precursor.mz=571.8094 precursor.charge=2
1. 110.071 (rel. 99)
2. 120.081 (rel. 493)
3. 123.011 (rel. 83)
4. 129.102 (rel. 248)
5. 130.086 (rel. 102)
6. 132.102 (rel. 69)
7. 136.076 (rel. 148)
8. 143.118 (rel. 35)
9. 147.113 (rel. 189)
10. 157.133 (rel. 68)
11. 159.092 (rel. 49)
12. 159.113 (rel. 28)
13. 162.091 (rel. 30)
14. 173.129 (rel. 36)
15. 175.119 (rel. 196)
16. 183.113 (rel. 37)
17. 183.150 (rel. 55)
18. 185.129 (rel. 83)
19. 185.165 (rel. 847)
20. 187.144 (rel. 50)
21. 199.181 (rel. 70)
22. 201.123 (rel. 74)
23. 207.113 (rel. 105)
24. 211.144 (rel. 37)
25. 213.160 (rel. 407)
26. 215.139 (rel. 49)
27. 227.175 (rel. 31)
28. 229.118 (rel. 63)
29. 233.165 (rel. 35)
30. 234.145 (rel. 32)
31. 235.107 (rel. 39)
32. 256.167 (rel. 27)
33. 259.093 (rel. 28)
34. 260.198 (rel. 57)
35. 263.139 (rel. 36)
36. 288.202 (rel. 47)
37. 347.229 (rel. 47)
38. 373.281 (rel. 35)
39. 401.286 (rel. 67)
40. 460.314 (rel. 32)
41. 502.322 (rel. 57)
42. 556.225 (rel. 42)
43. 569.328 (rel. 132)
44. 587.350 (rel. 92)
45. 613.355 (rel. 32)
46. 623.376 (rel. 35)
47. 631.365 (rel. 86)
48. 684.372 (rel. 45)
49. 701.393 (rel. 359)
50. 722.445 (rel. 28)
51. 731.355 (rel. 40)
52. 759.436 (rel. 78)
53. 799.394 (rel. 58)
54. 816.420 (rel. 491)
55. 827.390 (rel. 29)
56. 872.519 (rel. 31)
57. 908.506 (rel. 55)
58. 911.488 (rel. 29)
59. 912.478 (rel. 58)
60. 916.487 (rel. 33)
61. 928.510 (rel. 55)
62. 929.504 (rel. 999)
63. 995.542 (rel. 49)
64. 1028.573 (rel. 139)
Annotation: 147.11 is y(1) +K, 234.15 is y(2) +S, 347.23 is y(3) +L, 460.31 is y(4) +I, 623.38 is y(5) +Y, 722.45 is y(6) +V, 908.51 is y(8) +GE, 995.54 is y(9) +S, 235.11 is b(2) +FS, 129.10 is y(1)-H2O, 130.09 is y(1)-NH3, 207.11 is a(2), 120.08 is Imm-F, 136.08 is Imm-Y
First choice: FSGEVYILSK
Chance of being right: 99%
PTMs: none
Formula: C54H83N11O16
Calculated monoisotopic mass: 1141.6019 Da
Mass error: +2.0 ppm
Bonds covered: 8 of 9
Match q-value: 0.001
Order not shown by the fragments: G3-E4

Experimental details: Protein digestion was performed with trypsin. These are HCD spectra acquired on Orbitrap Exploris 480.